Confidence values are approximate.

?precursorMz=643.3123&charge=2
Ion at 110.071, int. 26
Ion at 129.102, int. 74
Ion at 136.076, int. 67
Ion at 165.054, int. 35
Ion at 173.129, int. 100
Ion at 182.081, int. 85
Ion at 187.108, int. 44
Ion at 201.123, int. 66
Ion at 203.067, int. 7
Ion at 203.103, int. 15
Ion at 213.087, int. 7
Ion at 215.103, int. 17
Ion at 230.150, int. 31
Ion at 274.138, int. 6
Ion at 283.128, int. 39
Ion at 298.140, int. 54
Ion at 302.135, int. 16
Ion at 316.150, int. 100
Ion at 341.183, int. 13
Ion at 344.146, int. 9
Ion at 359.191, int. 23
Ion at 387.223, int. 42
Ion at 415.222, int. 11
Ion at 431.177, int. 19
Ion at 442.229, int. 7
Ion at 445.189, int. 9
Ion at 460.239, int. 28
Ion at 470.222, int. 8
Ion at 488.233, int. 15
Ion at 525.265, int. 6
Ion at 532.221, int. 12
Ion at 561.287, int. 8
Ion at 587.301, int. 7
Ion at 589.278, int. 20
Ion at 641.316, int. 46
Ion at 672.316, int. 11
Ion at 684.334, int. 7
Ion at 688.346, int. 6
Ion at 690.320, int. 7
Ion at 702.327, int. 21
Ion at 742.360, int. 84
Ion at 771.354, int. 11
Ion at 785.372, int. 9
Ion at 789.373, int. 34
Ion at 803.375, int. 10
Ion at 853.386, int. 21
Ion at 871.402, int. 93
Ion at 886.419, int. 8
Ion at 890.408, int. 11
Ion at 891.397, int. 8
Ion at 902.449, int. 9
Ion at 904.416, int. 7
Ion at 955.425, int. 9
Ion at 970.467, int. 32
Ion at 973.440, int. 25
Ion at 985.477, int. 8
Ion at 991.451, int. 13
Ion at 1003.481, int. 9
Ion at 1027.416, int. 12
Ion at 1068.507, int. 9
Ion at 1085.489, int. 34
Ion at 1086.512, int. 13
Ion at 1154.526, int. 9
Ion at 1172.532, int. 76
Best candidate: ISDVETKETTY [0.99]
Modifications: none
Chemical formula: C55H88N12O23
Monoisotopic mass: 1284.6085 Da
Intensity explained: 74%
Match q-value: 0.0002
Residues the ladder does not order: K7-E8
Matched peaks:
imm. Y: 136.076
a2: 173.129
y1: 182.081
internal DV-28: 187.108
b2: 201.123
internal SD: 203.067
internal TT: 203.103
internal DV: 215.103
internal TK: 230.150
y2: 283.128
b3-18: 298.140
internal SDV: 302.135
b3: 316.150
internal ETK-18: 341.183
internal DVE: 344.146
internal ETK: 359.191
a4: 387.223
b4: 415.222
internal SDVE: 431.177
internal DVET: 445.189
internal TKET: 460.239
internal ETKE: 488.233
y5: 641.316
y6: 742.360
y7-18: 853.386
y7: 871.402
b8: 902.449
y8: 970.467
b9-18: 985.477
b9: 1003.481
y9: 1085.489
b10-18: 1086.512
y10-18: 1154.526
y10: 1172.532

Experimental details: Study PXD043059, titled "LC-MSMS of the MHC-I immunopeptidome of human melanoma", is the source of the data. Origin (species): Homo sapiens. Sample details: extract: MHC class I immunoprecipitated peptides. Enzyme: none (no digestion step). The mass spectrometer used for acquisition was orbitrap.